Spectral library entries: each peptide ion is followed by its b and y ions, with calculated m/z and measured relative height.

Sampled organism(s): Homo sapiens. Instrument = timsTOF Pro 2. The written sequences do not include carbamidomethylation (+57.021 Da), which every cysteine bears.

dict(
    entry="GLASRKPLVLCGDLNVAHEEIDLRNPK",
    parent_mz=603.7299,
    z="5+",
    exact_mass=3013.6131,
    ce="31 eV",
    MZ=[242.15,243.15,244.17,314.20,355.72,358.21,371.71,412.26,428.26,461.80,485.28,492.78,514.31,518.34,557.30,598.35,613.38,625.83,626.86,627.39,661.35,684.38,710.88,740.92,742.42,767.90,797.94,823.51,824.44,847.47,855.50,881.96,882.99,910.47,922.58,951.52,984.55,990.48,1035.67,1047.03,1096.56,1113.59,1194.62,1195.70,1250.65,1321.69,1367.75],
    rel_int=[8,7,12,100,4,5,10,13,12,12,6,14,12,16,29,11,14,37,11,19,39,38,11,17,14,30,56,13,8,17,9,6,22,31,15,8,10,35,2,10,5,16,5,2,7,9,1],
    label=["b3+","b5++","y2+","y5++","b7++","y3+","y6++","b8++","y7++","b9++","b5+","y8++","y4+","b10++","y9++","b11++","b6+","y10++","b12++","y5+","y11++","b13++","y12++","b14++","y6+","y13++","b15++","b8+","y14++","b16++","y7+","y15++","b17++","y16++","b9+","b18++","y8+","y17++","b10+","y18++","y19++","y9+","b22++","b11+","y10+","y11+","b13+"]
)

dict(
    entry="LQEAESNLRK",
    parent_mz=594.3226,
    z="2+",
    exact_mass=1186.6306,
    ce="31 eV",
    MZ=[242.15,303.21,371.19,416.30,442.23,617.37,746.42,817.45,946.50,1041.53,1074.55],
    rel_int=[77,63,77,92,23,48,77,22,100,58,31],
    label=["b2+","y2+","b3+","y3+","b4+","y5+","y6+","y7+","y8+","b9+","y9+"]
)

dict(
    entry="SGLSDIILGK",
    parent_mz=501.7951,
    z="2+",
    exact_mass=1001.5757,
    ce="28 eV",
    MZ=[204.13,258.14,317.22,430.30,460.20,543.39,573.29,658.41,686.37,745.45,799.46,858.53,915.55],
    rel_int=[20,47,35,23,4,66,27,22,43,100,22,30,20],
    label=["y2+","b3+","y3+","y4+","b5+","y5+","b6+","y6+","b7+","y7+","b8+","y8+","y9+"]
)

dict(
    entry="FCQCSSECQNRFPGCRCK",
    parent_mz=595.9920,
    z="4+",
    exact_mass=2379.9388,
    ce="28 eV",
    MZ=[308.11,436.16,540.76,596.20,597.78,680.30,683.23,741.83,770.26,777.35,806.35,893.38,899.30,973.40,1117.44,1611.69],
    rel_int=[54,47,46,37,54,18,51,34,23,35,45,55,36,100,45,4],
    label=["b2+","b3+","y8++","b4+","y9++","y5+","b5+","y11++","b6+","y6+","y12++","y14++","b7+","y15++","y17++","y12+"]
)

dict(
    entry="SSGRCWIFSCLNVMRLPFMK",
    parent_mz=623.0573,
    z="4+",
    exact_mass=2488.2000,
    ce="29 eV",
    MZ=[278.15,367.66,621.26,624.85,635.36,704.87,734.30,748.38,821.92,847.39],
    rel_int=[33,54,48,60,53,64,67,71,100,50],
    label=["y2+","b6++","b10++","y10++","y5+","y11++","b6+","y12++","y13++","b7+"]
)

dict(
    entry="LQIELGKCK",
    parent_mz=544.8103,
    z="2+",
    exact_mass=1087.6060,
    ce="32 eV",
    MZ=[242.15,307.14,355.23,435.24,484.28,492.26,597.36,605.34,734.39,847.47,942.51,975.53],
    rel_int=[61,28,28,27,20,29,29,69,78,100,19,16],
    label=["b2+","y2+","b3+","y3+","b4+","y4+","b5+","y5+","y6+","y7+","b8+","y8+"]
)

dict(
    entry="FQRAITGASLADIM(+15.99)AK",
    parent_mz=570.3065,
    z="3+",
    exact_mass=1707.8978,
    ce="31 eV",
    MZ=[365.19,387.72,389.21,423.24,432.24,468.25,478.27,503.27,593.30,616.33,616.36,639.34,664.33,717.39,717.40,774.43,777.42,781.42,845.46,864.45,932.49,935.49,992.51,1045.58,1231.64],
    rel_int=[15,27,38,51,27,15,18,20,67,14,22,21,100,34,53,48,53,29,37,26,29,23,17,19,16],
    label=["y3+","b7++","y7++","b8++","b3+","y9++","y4+","b4+","y5+","b12++","b5+","y13++","y6+","y14++","b6+","b7+","y7+","y15++","b8+","y8+","b9+","y9+","y10+","b10+","b12+"]
)